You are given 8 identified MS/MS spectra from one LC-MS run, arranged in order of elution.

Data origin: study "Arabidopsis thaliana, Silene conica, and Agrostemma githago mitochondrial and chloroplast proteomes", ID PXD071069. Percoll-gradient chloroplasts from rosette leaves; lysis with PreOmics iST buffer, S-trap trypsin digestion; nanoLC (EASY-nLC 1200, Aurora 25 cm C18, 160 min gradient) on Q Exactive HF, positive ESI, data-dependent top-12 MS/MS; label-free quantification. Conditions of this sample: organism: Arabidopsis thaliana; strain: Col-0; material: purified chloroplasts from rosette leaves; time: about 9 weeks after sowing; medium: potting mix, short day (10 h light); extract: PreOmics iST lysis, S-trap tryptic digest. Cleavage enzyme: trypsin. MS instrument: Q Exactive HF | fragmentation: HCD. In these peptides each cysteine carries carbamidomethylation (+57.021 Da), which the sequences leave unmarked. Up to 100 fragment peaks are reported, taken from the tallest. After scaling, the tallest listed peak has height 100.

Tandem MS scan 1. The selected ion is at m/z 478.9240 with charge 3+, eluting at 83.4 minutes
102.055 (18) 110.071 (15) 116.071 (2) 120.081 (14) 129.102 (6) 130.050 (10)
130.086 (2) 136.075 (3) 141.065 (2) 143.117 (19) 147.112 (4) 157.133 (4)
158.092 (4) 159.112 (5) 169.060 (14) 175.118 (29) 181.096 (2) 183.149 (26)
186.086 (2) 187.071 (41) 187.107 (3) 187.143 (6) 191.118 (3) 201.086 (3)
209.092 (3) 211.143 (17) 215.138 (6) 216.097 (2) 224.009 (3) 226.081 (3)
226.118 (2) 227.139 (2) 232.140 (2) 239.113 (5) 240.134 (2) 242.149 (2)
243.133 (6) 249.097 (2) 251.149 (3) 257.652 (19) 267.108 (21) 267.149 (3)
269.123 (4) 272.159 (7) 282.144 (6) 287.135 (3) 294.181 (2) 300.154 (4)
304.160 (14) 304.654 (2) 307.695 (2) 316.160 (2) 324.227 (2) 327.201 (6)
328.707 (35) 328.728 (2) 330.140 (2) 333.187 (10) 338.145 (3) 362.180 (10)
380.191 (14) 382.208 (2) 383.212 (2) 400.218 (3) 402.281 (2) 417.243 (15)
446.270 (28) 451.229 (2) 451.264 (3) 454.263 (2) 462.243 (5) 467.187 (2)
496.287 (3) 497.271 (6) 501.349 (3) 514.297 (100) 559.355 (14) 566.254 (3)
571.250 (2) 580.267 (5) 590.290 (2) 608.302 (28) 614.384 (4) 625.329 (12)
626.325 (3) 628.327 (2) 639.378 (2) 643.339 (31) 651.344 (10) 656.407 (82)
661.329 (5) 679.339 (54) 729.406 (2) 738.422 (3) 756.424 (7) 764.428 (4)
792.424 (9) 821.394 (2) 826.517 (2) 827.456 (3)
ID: HELVEAIEPLER (high, 99%)
Formula: C63H103N17O21
What each peak is:
- Imm-E, 102.055
- Imm-H, 110.071
- y1-NH3, 158.092
- y1, 175.118
- internal PL-CO, 183.149
- internal EA, 201.086
- internal PL, 211.143
- internal EL-CO, 215.138
- a2, 239.113
- b4++, 240.134
- internal EL, 243.133
- b2-H2O, 249.097
- y4++, 257.652
- b2, 267.108
- internal VEA-H2O, 282.144
- y2-NH3, 287.135
- internal VEA, 300.154
- y2, 304.160
- b5++, 304.654
- b3-H2O, 362.180
- b3, 380.191
- y3-NH3, 400.218
- y3, 417.243
- y4-H2O, 496.287
- y4-NH3, 497.271
- y4, 514.297
- b5-H2O, 590.290
- b5, 608.302
- y5-H2O, 625.329
- y5, 643.339
- a6, 651.344
- b6-H2O, 661.329
- b6, 679.339
- y6, 756.424
- a7, 764.428
- b7, 792.424
- y7, 827.456

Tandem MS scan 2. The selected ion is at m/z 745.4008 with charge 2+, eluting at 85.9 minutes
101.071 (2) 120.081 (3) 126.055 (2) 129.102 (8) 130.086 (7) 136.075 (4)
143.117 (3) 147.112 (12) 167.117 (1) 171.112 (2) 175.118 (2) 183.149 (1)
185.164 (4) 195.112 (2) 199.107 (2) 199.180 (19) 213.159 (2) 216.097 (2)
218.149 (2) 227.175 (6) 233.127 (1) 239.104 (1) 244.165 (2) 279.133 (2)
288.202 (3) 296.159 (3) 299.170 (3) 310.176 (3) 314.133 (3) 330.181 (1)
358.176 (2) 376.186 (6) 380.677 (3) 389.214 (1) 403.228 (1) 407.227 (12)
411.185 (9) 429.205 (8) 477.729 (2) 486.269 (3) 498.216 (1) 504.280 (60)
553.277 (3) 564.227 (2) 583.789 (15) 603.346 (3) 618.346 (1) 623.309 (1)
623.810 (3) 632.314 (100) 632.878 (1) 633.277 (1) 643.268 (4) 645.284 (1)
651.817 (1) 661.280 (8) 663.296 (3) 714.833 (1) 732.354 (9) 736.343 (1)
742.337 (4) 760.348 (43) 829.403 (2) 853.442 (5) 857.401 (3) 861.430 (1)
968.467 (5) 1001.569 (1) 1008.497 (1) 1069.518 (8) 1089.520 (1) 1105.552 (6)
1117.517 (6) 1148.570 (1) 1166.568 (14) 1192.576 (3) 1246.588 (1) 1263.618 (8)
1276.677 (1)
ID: LLPPTDSYVPPYK (high, 99%)
Formula: C72H108N14O20
What each peak is:
- y1-H2O, 129.102
- y1-NH3, 130.086
- Imm-Y, 136.075
- y1, 147.112
- internal PP-CO, 167.117
- internal PT-CO, 171.112
- internal PP, 195.112
- internal PT, 199.107
- a2, 199.180
- b2, 227.175
- internal PPT, 296.159
- y2, 310.176
- internal PTD, 314.133
- internal PPY, 358.176
- y3-H2O, 389.214
- y3, 407.227
- internal PPTD, 411.185
- y4-H2O, 486.269
- internal PPTDS, 498.216
- y4, 504.280
- internal PTDSY, 564.227
- y10++, 583.789
- y5, 603.346
- y11-H2O++, 623.309
- y11++, 632.314
- internal PPTDSY, 661.280
- internal PTDSYV, 663.296
- y7, 853.442
- y8, 968.467
- y9, 1069.518
- y10, 1166.568
- y11-NH3, 1246.588
- y11, 1263.618

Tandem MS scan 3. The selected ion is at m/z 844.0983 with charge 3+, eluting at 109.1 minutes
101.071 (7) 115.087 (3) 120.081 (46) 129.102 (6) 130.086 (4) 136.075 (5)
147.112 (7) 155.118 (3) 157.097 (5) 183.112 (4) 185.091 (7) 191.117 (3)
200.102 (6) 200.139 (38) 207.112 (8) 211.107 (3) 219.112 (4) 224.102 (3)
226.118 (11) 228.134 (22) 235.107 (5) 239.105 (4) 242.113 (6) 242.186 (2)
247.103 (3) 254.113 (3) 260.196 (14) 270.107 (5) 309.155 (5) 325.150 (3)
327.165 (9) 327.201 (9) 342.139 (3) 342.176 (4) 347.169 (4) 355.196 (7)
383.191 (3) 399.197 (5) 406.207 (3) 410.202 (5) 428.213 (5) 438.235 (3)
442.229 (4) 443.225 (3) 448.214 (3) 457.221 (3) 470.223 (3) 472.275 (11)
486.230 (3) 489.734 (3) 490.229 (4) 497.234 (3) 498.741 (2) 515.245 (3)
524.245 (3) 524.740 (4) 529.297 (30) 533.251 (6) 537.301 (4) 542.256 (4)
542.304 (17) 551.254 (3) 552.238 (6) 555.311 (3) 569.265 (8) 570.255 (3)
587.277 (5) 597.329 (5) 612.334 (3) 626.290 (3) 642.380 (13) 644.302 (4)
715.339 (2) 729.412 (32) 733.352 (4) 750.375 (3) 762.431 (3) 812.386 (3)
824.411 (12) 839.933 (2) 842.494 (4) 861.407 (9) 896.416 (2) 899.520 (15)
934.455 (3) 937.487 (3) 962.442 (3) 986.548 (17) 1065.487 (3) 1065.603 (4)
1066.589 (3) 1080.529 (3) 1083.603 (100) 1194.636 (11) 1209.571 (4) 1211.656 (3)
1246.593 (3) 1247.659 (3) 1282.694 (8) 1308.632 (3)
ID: NLNGSTPQTTSFAQPSGISLGPDLK (high, 99%)
Formula: C109H176N30O39
What each peak is:
- Imm-Q, 101.071
- Imm-F, 120.081
- y1-H2O, 129.102
- y1-NH3, 130.086
- y1, 147.112
- internal PS-CO, 157.097
- internal PS, 185.091
- internal FA-CO, 191.117
- internal AQ, 200.102
- a2, 200.139
- internal SF-CO, 207.112
- b2-NH3, 211.107
- internal FA, 219.112
- internal PSG-H2O, 224.102
- internal PQ, 226.118
- b2, 228.134
- internal SF, 235.107
- internal PSG, 242.113
- y2-H2O, 242.186
- y2, 260.196
- internal GPD, 270.107
- internal TPQ-H2O, 309.155
- b3-NH3, 325.150
- internal TPQ, 327.165
- b3, 342.176
- internal FAQ, 347.169
- internal PSGI, 355.196
- internal LGPD, 383.191
- b4, 399.197
- internal TPQT, 428.213
- internal PSGIS, 442.229
- y4, 472.275
- b5, 486.230
- internal PQTTS, 515.245
- y5, 529.297
- y11++, 542.304
- internal PSGISL, 555.311
- b6-H2O, 569.265
- b6-NH3, 570.255
- b6, 587.277
- y12-H2O++, 597.329
- y6, 642.380
- y7, 729.412
- b8, 812.386
- y8, 842.494
- b9-NH3, 896.416
- y9, 899.520
- y10, 986.548
- y11, 1083.603
- y12-NH3, 1194.636
- y12, 1211.656
- y13, 1282.694

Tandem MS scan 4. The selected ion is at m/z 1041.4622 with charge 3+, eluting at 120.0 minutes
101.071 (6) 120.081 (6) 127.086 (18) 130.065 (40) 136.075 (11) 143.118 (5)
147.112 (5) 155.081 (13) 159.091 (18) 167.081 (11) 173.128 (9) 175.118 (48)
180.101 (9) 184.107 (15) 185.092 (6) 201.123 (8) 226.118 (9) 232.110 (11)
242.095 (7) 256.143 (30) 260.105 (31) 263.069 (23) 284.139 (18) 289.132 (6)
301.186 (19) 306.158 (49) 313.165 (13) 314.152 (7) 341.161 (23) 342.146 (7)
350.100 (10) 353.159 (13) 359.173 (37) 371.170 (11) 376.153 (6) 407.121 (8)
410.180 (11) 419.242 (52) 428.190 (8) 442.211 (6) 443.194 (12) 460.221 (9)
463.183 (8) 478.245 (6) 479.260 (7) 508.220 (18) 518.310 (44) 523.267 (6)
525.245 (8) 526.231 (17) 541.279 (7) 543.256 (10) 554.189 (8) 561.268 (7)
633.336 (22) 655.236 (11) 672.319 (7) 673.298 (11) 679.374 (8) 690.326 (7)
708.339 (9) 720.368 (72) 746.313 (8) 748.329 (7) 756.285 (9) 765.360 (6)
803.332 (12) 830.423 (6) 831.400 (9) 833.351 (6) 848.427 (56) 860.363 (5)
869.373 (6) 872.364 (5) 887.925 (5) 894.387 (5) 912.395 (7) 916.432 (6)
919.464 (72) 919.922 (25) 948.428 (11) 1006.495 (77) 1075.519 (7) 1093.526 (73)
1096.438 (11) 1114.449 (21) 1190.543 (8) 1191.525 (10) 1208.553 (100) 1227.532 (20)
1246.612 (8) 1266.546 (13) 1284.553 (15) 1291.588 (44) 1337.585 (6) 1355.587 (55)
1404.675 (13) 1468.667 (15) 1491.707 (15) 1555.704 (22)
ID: QMVTTFGM(+15.99)SDIGPWSLM(+15.99)DSSAQSDVIMR (fairly high, 90%)
Formula: C131H208N34O46S4
What each peak is:
- a1, 101.071
- Imm-F, 120.081
- internal GP-CO, 127.086
- internal GP, 155.081
- Imm-W, 159.091
- internal VT-CO, 173.128
- y1, 175.118
- internal VT, 201.123
- a2, 232.110
- b2-H2O, 242.095
- internal PW-CO, 256.143
- b2, 260.105
- internal M(+15.99)D, 263.069
- internal PW, 284.139
- y2-NH3, 289.132
- y2, 306.158
- b3-H2O, 341.161
- b3-NH3, 342.146
- internal M(+15.99)SD, 350.100
- internal PWS-H2O, 353.159
- b3, 359.173
- internal PWS, 371.170
- internal LM(+15.99)D, 376.153
- internal GM(+15.99)SD, 407.121
- y3, 419.242
- internal GPWS, 428.190
- b4-H2O, 442.211
- b4-NH3, 443.194
- b4, 460.221
- internal M(+15.99)SDI, 463.183
- y4, 518.310
- b5-H2O, 543.256
- b5, 561.268
- y5, 633.336
- b6-H2O, 690.326
- b6, 708.339
- y6, 720.368
- internal PWSLM(+15.99)D, 746.313
- b7-NH3, 748.329
- b7, 765.360
- y7-H2O, 830.423
- y7-NH3, 831.400
- y7, 848.427
- y16-CH4SO++, 887.925
- b8-H2O, 894.387
- b8, 912.395
- y17-CH4SO++, 916.432
- y8, 919.464
- y16++, 919.922
- y17++, 948.428
- y9, 1006.495
- y10-H2O, 1075.519
- y10, 1093.526
- b10-H2O, 1096.438
- b10, 1114.449
- y11-H2O, 1190.543
- y11-NH3, 1191.525
- y11, 1208.553
- b11, 1227.532
- b12-H2O, 1266.546
- b12, 1284.553
- y12-CH4SO, 1291.588
- y12-H2O, 1337.585
- y12, 1355.587
- y13-CH4SO, 1404.675
- y13, 1468.667
- y14-CH4SO, 1491.707
- y14, 1555.704

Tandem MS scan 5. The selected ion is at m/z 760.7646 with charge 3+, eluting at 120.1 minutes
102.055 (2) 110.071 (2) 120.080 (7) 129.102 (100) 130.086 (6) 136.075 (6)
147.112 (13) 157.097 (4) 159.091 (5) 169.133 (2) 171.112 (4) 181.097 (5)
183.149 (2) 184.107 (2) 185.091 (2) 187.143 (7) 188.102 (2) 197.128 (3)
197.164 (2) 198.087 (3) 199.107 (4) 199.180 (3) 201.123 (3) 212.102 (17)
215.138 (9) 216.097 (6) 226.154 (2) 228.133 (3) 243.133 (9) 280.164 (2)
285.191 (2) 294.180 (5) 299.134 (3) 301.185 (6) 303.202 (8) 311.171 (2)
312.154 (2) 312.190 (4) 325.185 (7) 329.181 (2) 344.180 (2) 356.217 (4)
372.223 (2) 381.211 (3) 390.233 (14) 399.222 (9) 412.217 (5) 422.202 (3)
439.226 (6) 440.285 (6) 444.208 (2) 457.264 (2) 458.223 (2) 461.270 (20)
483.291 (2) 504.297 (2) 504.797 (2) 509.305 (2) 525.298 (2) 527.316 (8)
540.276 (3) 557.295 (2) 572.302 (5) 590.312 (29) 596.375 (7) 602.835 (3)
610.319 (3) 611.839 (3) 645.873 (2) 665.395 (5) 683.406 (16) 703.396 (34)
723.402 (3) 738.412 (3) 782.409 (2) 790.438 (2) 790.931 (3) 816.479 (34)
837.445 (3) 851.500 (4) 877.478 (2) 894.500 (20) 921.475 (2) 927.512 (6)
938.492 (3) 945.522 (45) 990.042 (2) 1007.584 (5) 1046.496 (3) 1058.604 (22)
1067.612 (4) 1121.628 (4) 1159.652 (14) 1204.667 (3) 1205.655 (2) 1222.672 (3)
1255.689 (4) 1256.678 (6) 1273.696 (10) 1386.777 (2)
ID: GVKPTLSPNLNTLELIEASGVK (high, 99%)
Formula: C101H174N26O33
What each peak is:
- Imm-E, 102.055
- a2, 129.102
- y1-NH3, 130.086
- y1, 147.112
- b2, 157.097
- internal PT-CO, 171.112
- internal PT-H2O, 181.097
- internal PN-CO, 184.107
- internal SP, 185.091
- internal TL-CO, 187.143
- internal NT-CO, 188.102
- internal TL-H2O, 197.128
- internal NT-H2O, 198.087
- internal PT, 199.107
- internal LS, 201.123
- internal PN, 212.102
- internal TL, 215.138
- internal NT, 216.097
- internal KP, 226.154
- internal NL, 228.133
- internal LE, 243.133
- b3, 285.191
- internal PTL-H2O, 294.180
- internal SPN, 299.134
- y3, 303.202
- internal LNT-H2O, 311.171
- internal PTL, 312.190
- internal PNL, 325.185
- internal LNT, 329.181
- internal TLE, 344.180
- internal LEL, 356.217
- y4-H2O, 372.223
- y4, 390.233
- internal PTLS, 399.222
- internal LSPN, 412.217
- internal PNLN, 439.226
- internal KPTL, 440.285
- internal TLEL, 457.264
- internal NTLE, 458.223
- y5, 461.270
- b5, 483.291
- b10++, 504.297
- b10++ isotope, 504.797
- internal PNLNT, 540.276
- y6-H2O, 572.302
- y6, 590.312
- b6, 596.375
- b12-H2O++, 602.835
- internal PTLSPN, 610.319
- b12++, 611.839
- b7-H2O, 665.395
- b7, 683.406
- y7, 703.396
- y15-H2O++, 790.438
- y15-NH3++, 790.931
- y8, 816.479
- b9-NH3, 877.478
- b9, 894.500
- y9-H2O, 927.512
- y9, 945.522
- y19-NH3++, 990.042
- b10, 1007.584
- y10, 1058.604
- b11, 1121.628
- y11, 1159.652
- b12-H2O, 1204.667
- b12-NH3, 1205.655
- b12, 1222.672
- y12-H2O, 1255.689
- y12-NH3, 1256.678
- y12, 1273.696
- y13, 1386.777

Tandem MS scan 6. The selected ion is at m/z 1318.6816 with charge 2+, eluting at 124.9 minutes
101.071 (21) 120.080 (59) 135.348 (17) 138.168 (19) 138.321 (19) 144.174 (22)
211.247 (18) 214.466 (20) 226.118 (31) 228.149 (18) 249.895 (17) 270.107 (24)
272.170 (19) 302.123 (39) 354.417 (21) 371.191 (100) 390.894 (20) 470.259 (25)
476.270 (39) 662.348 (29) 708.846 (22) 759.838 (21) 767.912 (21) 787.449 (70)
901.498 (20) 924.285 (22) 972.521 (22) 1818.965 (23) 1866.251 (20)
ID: LEQVFSDPQVLNFFANPTITVEK (fairly high, 90%)
Formula: C122H186N28O37
Protein match: ATP synthase subunit delta, chloroplastic (ATPD, Q9SSS9)
Location: 79-101
What each peak is:
- Imm-Q, 101.071
- Imm-F, 120.080
- internal PQ, 226.118
- b3, 371.191
- b4, 470.259
- y4, 476.270
- y7, 787.449
- y8, 901.498
- y9, 972.521

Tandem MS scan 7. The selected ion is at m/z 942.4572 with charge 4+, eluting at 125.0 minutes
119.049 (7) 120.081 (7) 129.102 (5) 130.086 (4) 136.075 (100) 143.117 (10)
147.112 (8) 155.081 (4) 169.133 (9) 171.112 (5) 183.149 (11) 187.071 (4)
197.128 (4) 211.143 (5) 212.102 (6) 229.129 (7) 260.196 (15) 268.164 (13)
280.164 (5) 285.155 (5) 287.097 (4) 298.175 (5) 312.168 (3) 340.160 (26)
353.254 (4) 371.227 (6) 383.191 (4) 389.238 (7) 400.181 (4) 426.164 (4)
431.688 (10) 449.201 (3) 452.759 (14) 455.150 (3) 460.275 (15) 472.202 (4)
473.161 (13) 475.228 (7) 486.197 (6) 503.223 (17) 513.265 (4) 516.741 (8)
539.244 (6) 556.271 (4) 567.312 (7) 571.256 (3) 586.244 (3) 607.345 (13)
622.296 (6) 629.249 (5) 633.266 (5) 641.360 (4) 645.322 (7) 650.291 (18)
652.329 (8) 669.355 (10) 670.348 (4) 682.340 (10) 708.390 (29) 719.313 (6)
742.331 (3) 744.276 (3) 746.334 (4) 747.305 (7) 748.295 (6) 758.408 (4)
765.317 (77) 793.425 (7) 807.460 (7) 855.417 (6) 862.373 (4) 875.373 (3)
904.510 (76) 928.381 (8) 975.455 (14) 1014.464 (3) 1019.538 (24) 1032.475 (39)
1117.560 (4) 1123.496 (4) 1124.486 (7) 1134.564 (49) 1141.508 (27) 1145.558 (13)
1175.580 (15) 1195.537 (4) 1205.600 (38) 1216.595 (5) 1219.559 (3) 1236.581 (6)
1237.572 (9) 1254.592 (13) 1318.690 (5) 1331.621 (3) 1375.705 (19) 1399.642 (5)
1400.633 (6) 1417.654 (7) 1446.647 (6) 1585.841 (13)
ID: INGLDGVGEGNDLYPGGQYFDPLGLADDPVTFAELK (high, 99%)
Formula: C170H252N40O57
Protein match: Chlorophyll a-b binding protein 3, chloroplastic (LHCB3, Q9S7M0)
Location: 175-210
What each peak is:
- Imm-F, 120.081
- y1-H2O, 129.102
- y1-NH3, 130.086
- Imm-Y, 136.075
- internal GL-CO, 143.117
- y1, 147.112
- internal PG, 155.081
- internal PV-CO, 169.133
- internal GL, 171.112
- internal PL-CO, 183.149
- internal GE, 187.071
- internal PV, 197.128
- internal PL, 211.143
- internal PGG, 212.102
- y2, 260.196
- internal PLG, 268.164
- internal PVT-H2O, 280.164
- b3, 285.155
- internal GND, 287.097
- internal PVT, 298.175
- internal PGGQ, 340.160
- y3-H2O, 371.227
- internal DPLG, 383.191
- y3, 389.238
- internal NGLD, 400.181
- internal YFD, 426.164
- internal TFAE, 449.201
- y8++, 452.759
- y4, 460.275
- internal PGGQY, 503.223
- b5, 513.265
- internal PLGLAD, 567.312
- y5, 607.345
- a7, 641.360
- internal PVTFAE, 645.322
- internal PGGQYF, 650.291
- b7-NH3, 652.329
- b7, 669.355
- y6, 708.390
- y15++, 793.425
- y7, 807.460
- b9, 855.417
- y8, 904.510
- y9, 1019.538
- b12-H2O, 1123.496
- b12-NH3, 1124.486
- y10, 1134.564
- b12, 1141.508
- y22++, 1175.580
- y11, 1205.600
- b13-H2O, 1236.581
- b13-NH3, 1237.572
- b13, 1254.592
- y12, 1318.690
- y13, 1375.705
- b14-H2O, 1399.642
- b14-NH3, 1400.633
- b14, 1417.654
- y15, 1585.841

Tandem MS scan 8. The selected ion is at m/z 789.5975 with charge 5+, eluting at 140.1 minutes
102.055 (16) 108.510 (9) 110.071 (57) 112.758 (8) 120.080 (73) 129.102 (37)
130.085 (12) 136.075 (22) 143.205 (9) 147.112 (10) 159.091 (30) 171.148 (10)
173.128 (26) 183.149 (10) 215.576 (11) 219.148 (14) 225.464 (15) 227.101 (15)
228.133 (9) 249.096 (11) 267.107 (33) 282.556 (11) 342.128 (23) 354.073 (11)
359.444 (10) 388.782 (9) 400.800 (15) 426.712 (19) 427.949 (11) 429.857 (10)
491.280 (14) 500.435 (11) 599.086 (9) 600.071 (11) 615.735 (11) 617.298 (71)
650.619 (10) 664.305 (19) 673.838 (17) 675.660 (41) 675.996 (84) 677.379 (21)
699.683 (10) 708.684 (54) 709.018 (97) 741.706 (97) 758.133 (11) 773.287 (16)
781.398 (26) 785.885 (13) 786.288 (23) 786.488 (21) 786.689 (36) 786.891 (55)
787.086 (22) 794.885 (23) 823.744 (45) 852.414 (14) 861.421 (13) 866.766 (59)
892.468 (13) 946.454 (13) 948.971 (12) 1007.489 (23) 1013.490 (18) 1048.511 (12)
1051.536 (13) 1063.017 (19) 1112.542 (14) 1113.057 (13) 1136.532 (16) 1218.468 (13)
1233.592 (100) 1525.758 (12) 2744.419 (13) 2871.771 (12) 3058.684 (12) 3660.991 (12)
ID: HEGSVATIGITAHAQDHLGEVVFVELPEDNTSVSKEK (fairly high, 90%)
Formula: C171H271N47O60
What each peak is:
- Imm-E, 102.055
- Imm-H, 110.071
- Imm-F, 120.080
- y1-H2O, 129.102
- y1-NH3, 130.085
- y1, 147.112
- internal PE, 227.101
- b2-H2O, 249.096
- b2, 267.107
- internal PED, 342.128
- b9++, 426.712
- y4, 491.280
- y11++, 617.298
- b7-H2O, 664.305
- y12++, 673.838
- b20+++, 675.660
- b20+++ isotope, 675.996
- y6, 677.379
- b21+++, 708.684
- b21+++ isotope, 709.018
- b22+++, 741.706
- b16-H2O++, 785.885
- b16++, 794.885
- b24+++, 823.744
- b9, 852.414
- y15++, 861.421
- b25+++, 866.766
- y8, 892.468
- y9, 1007.489
- y10, 1136.532
- y11, 1233.592